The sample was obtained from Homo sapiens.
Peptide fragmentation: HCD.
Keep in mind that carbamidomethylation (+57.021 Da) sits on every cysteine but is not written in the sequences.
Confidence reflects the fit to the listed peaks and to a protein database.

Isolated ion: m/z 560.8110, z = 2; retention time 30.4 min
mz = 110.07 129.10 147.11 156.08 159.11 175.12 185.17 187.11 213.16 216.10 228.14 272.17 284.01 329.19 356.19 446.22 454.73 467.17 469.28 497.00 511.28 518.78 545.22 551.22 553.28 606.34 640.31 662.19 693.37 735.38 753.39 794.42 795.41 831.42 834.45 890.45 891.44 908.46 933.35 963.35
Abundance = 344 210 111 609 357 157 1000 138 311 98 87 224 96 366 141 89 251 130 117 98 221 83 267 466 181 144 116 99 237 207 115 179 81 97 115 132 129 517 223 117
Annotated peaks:
- 110.07: imm(H)
- 156.08: y1
- 185.17: a2
- 213.16: b2
- 216.10: int NT
- 228.14: int IN
- 356.19: y3
- 446.22: y8-17^2
- 454.73: y8^2
- 469.28: y4
- 511.28: y9^2
- 606.34: y5
- 693.37: y6
- 794.42: y7
- 834.45: b8-18
- 890.45: y8-18
- 891.44: y8-17
- 908.46: y8
Top candidate: VINTSHLSIH [99%]
Precursor mass error: +3.4 ppm
Intensity explained: 55%
Cleavages seen: 8 of 9
Species: Homo sapiens
Precursor neutral mass: 1119.607 Da